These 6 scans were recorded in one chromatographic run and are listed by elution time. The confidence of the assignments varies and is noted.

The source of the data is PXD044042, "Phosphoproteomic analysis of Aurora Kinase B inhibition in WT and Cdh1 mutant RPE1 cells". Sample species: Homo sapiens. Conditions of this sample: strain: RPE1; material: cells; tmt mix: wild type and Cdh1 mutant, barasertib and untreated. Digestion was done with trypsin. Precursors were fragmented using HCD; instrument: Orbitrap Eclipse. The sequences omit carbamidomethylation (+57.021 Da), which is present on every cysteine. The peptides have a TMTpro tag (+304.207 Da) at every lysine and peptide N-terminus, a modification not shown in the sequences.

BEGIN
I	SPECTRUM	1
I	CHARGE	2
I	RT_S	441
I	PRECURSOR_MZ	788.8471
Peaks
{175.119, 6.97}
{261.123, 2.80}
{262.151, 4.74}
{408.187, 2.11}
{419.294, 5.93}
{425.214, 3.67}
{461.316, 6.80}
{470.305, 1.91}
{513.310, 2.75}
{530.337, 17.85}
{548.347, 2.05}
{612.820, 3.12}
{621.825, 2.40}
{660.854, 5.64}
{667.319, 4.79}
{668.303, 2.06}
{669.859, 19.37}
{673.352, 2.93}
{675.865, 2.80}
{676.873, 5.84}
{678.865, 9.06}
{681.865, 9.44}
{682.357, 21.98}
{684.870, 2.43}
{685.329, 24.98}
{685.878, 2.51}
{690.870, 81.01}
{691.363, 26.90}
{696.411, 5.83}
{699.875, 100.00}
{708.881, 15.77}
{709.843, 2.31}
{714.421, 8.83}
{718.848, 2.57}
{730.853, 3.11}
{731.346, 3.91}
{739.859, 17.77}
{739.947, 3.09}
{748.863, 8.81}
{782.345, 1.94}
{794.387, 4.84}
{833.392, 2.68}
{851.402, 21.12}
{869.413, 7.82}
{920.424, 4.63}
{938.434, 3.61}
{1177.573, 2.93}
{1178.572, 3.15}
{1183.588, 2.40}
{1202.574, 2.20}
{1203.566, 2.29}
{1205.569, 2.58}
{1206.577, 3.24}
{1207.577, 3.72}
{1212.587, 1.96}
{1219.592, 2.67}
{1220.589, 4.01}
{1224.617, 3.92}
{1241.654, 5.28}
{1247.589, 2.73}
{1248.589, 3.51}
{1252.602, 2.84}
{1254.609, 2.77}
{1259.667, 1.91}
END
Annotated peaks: y1 at 175.119 | y2 at 262.151 | y3-NH3 at 408.187 | y3 at 425.214 | b1 at 461.316 | b2-H3PO4 at 530.337 | y5-H2O at 667.319 | y5-NH3 at 668.303 | y5 at 685.329 | precursor-H3PO4++ at 739.859 | b4-H3PO4 at 794.387 | y7-H3PO4 at 851.402
Best hit: RS[Phospho]PS[Phospho]PYYSR [0.99]

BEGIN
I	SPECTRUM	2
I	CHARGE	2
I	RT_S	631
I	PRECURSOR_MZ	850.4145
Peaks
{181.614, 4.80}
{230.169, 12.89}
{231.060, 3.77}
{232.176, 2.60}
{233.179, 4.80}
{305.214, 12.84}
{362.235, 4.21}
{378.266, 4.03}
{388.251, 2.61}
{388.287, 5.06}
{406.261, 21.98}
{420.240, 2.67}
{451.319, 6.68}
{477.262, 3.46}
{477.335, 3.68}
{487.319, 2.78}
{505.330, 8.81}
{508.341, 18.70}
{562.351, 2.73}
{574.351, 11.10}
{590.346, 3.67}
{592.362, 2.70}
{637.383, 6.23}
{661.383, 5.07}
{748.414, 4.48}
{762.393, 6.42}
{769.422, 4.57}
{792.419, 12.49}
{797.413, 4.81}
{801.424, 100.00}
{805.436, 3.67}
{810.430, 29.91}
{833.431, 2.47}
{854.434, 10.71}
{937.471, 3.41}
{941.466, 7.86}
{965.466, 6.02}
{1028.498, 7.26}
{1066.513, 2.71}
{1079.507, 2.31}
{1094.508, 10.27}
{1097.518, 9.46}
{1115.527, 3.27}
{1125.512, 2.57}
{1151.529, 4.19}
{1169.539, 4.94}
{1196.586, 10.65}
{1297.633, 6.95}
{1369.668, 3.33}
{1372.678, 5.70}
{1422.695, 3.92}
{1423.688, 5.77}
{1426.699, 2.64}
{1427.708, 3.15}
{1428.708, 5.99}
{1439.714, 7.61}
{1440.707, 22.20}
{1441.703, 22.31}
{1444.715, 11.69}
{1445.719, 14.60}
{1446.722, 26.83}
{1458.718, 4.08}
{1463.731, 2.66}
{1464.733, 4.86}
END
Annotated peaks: whole tag at 305.214 | a1 at 378.266 | b1 at 406.261 | y1 at 451.319 | a2 at 477.335 | b2-H2O at 487.319 | b2 at 505.330 | y2 at 508.341 | b3-H3PO4 at 574.351 | y3 at 637.383 | b4-H3PO4 at 661.383 | b5-H3PO4 at 748.414 | y4 at 797.413 | precursor-H3PO4++ at 801.424 | b6-H3PO4 at 805.436 | y5 at 854.434 | y6 at 941.466 | b7-H3PO4 at 965.466 | y7 at 1028.498 | b8-H3PO4 at 1094.508 | y8-H3PO4 at 1097.518 | b9-H3PO4 at 1151.529 | y9-H3PO4 at 1196.586
Best hit: TVS[Phospho]SSGCEGK [0.70] or TVSS[Phospho]SGCEGK [0.30]

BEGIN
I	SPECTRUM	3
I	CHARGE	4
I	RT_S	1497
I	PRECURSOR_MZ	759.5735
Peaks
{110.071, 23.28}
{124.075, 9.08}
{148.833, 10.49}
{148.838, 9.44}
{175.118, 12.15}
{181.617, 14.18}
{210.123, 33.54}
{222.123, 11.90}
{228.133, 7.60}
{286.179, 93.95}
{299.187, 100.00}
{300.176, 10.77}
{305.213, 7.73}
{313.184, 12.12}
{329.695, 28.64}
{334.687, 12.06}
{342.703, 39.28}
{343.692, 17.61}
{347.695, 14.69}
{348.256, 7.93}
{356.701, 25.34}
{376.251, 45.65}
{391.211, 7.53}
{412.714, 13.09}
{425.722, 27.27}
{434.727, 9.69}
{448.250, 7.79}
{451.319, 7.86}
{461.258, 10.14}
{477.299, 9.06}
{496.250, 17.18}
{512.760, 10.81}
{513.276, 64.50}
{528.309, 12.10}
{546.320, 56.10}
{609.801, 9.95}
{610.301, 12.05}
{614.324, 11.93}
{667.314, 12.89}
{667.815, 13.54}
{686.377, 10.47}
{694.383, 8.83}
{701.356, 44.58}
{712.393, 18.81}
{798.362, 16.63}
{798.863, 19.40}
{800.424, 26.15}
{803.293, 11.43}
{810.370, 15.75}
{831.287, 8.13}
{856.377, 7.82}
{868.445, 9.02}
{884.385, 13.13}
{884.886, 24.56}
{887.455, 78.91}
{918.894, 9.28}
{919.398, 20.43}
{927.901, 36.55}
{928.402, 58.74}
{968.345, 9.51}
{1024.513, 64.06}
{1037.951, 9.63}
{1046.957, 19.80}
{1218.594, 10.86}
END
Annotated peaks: immonium H at 110.071 | y1 at 175.118 | whole tag at 305.213 | a1 at 348.256 | b1 at 376.251 | b2 at 477.299 | y5-NH3 at 496.250 | y10++ at 512.760 | y5 at 513.276 | b3-H3PO4 at 546.320 | y12++ at 609.801 | y12++ isotope at 610.301 | y6 at 614.324 | y13++ at 667.314 | y13++ isotope at 667.815 | y7 at 701.356 | y15++ at 798.362 | y15++ isotope at 798.863 | y8 at 800.424 | b5-H3PO4 at 810.370 | y17++ at 884.385 | y17++ isotope at 884.886 | y9 at 887.455 | y18-H2O++ at 918.894 | y18++ at 927.901 | y18++ isotope at 928.402 | y10 at 1024.513 | y12 at 1218.594
Best hit: ATS[Phospho]PS[Phospho]SSVSGDFDDGHHSVSTPGPSR [0.50] or ATS[Phospho]PSSS[Phospho]VSGDFDDGHHSVSTPGPSR [0.20] or ATS[Phospho]PSS[Phospho]SVSGDFDDGHHSVSTPGPSR [0.20] or ATS[Phospho]PSSSVS[Phospho]GDFDDGHHSVSTPGPSR [0.05]

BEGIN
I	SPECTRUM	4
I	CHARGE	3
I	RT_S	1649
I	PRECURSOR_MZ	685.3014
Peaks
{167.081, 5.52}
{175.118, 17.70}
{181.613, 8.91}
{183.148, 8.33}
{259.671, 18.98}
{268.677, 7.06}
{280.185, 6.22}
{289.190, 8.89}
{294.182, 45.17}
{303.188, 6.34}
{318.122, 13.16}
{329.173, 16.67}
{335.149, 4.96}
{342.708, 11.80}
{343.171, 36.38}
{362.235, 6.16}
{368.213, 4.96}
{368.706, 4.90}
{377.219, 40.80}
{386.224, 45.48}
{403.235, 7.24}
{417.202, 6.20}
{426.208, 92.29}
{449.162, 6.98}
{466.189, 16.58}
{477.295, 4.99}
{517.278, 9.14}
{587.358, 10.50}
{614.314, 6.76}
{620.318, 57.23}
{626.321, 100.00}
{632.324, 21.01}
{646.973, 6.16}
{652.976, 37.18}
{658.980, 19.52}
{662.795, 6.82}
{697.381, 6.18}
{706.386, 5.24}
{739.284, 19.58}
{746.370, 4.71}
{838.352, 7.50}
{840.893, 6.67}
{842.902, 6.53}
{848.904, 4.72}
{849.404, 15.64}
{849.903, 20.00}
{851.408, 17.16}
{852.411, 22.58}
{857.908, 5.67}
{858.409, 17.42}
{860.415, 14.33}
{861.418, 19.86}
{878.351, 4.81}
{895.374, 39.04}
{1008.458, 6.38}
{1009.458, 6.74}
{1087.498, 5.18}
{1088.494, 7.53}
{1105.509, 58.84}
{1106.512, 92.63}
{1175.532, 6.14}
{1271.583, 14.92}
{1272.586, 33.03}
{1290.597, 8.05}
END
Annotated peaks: y1 at 175.118 | b2++ at 259.671 | b3-H3PO4++ at 294.182 | y2-NH3 at 318.122 | y2 at 335.149 | b4-H3PO4++ at 342.708 | b3++ at 343.171 | b1 at 362.235 | b5-H3PO4++ at 426.208 | y3-NH3 at 449.162 | y3 at 466.189 | b3-H3PO4 at 587.358 | y6 at 739.284 | y7 at 838.352 | b5-H3PO4 at 851.408 | y8-NH3 at 878.351 | y8 at 895.374 | y9 at 1008.458 | y9 isotope at 1009.458 | y10-H2O at 1087.498 | y10 at 1105.509 | y12-H3PO4 at 1271.583
Best hit: GRS[Phospho]PS[Phospho]PIGVGSEMCR [0.99]

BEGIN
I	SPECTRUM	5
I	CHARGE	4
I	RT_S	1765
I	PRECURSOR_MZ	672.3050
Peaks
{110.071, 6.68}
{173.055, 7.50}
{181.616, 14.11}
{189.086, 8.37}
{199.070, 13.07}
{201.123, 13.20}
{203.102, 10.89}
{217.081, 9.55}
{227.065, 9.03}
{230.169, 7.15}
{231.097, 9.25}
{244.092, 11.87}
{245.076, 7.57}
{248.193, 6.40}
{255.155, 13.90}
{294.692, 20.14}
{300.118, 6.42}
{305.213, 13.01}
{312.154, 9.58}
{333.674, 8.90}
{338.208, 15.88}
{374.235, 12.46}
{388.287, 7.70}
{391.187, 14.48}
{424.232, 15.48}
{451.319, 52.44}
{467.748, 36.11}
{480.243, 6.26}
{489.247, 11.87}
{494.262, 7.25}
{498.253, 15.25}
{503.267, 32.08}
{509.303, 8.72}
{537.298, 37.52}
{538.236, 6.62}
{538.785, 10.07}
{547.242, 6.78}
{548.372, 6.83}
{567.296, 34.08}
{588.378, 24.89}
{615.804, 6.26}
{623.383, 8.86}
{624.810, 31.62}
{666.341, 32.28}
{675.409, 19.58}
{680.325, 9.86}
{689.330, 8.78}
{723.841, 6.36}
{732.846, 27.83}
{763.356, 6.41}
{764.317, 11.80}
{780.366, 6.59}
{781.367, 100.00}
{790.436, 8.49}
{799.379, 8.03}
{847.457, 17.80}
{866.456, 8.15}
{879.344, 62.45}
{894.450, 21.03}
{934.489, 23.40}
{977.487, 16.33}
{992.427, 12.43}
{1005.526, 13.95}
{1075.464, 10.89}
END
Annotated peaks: immonium H at 110.071 | int. DG at 173.055 | int. ES-CO at 189.086 | int. ES-H2O at 199.070 | int. TE-CO at 203.102 | int. ES at 217.081 | int. ED-H2O at 227.065 | int. TE at 231.097 | int. DGA at 244.092 | int. ED at 245.076 | y2++ at 294.692 | whole tag at 305.213 | y3++ at 338.208 | y5++ at 424.232 | y1 at 451.319 | y6++ at 467.748 | y7-H2O++ at 494.262 | y7++ at 503.267 | b2-H3PO4 at 537.298 | y8++ at 538.785 | y9++ at 567.296 | y2 at 588.378 | y10-H2O++ at 615.804 | y10++ at 624.810 | b3-H3PO4 at 666.341 | y3 at 675.409 | y11-H2O++ at 680.325 | y11++ at 689.330 | y12-H2O++ at 723.841 | y12++ at 732.846 | b3 at 764.317 | b4-H3PO4 at 781.367 | y4 at 790.436 | y5 at 847.457 | b4 at 879.344 | b5-H3PO4 at 894.450 | y6 at 934.489 | b5 at 992.427 | y7 at 1005.526 | b6-H2O at 1075.464
Best hit: S[Phospho]YEDLTESEDGAASGDSHK [0.99]

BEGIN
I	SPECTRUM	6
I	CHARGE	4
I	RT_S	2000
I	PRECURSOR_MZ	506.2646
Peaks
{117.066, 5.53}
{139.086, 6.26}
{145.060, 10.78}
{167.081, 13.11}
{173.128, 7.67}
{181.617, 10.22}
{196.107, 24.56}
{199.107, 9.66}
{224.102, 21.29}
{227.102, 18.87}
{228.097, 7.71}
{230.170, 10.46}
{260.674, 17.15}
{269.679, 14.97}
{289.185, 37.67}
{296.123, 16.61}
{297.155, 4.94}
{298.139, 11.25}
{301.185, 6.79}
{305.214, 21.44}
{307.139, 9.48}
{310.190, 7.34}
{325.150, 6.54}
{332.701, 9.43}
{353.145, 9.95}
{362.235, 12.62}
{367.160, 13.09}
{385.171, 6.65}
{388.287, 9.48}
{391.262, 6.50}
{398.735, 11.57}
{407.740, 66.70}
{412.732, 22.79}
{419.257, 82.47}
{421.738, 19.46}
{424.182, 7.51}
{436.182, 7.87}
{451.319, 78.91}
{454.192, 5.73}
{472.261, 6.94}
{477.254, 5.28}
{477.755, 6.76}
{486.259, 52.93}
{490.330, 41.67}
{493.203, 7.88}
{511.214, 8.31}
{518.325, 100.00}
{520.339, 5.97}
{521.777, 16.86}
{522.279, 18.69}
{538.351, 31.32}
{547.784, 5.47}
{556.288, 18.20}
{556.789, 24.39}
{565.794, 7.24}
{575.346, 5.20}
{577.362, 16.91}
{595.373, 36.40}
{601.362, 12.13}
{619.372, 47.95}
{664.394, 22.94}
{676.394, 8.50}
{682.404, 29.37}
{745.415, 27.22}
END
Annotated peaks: int. SG-CO at 117.066 | int. SG at 145.060 | int. PE-CO at 199.107 | int. PE at 227.102 | y2-H2O++ at 260.674 | y2++ at 269.679 | y3-H2O++ at 289.185 | int. PEA at 298.139 | whole tag at 305.214 | y4-H2O++ at 332.701 | b1 at 362.235 | int. PEAS at 385.171 | a2 at 391.262 | b2 at 419.257 | y1 at 451.319 | a3 at 490.330 | b3 at 518.325 | y2-H2O at 520.339 | y2 at 538.351 | y3-H2O at 577.362 | y3 at 595.373 | b4-H2O at 601.362 | b4 at 619.372 | y4-H2O at 664.394 | b5 at 676.394 | y4 at 682.404 | b6-H3PO4 at 745.415
Best hit: GGVTGS[Phospho]PEASISGSK [0.99]